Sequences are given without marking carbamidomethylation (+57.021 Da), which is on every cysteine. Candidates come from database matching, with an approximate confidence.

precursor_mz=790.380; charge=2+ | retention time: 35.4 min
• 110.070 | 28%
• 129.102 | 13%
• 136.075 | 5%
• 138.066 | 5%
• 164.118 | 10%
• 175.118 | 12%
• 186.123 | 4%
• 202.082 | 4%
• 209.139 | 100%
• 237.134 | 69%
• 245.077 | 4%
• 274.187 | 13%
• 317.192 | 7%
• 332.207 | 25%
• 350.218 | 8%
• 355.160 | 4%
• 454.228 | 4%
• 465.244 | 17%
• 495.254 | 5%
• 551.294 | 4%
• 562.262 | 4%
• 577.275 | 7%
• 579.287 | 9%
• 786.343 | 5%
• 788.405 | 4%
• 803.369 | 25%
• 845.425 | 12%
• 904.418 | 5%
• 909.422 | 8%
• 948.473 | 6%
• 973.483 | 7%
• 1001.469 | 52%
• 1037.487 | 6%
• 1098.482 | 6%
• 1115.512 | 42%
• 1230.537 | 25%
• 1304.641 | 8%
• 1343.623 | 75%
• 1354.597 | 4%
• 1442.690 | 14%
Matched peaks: 110.070 = immonium H, 175.118 = y1, 209.139 = a2, 237.134 = b2, 317.192 = y3, 332.207 = b3-H2O, 350.218 = b3, 465.244 = b4, 551.294 = a5, 562.262 = b5-NH3, 577.275 = y5, 579.287 = b5, 786.343 = y7-NH3, 803.369 = y7, 904.418 = y8, 1001.469 = y9, 1098.482 = y10-NH3, 1115.512 = y10, 1230.537 = y11, 1343.623 = y12, 1442.690 = y13
Shortlist:
1. HVLDNPTPEMEAAR (confidence 99%)
Elemental formula: C66H106N20O23S | Monoisotopic mass: 1578.7460 Da | Matched intensity: 81% | Protein match: SLAIN motif-containing protein 1 (SLAIN1, Q8ND83) | Protein's organism: Homo sapiens | Observed mass: 1578.745 Da | Order not shown by the fragments: P8-E9, M10-E11

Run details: Source species: Homo sapiens. Sample details: clinical group: histologically normal; time: adult; material: CD8+ T cells; extract: basic reversed-phase peptide fractionation; method: basic reversed-phase fractionation, LTQ Orbitrap Elite; fraction: 22. The peptides come from proteins digested with trypsin. Which fragmentation method? HCD.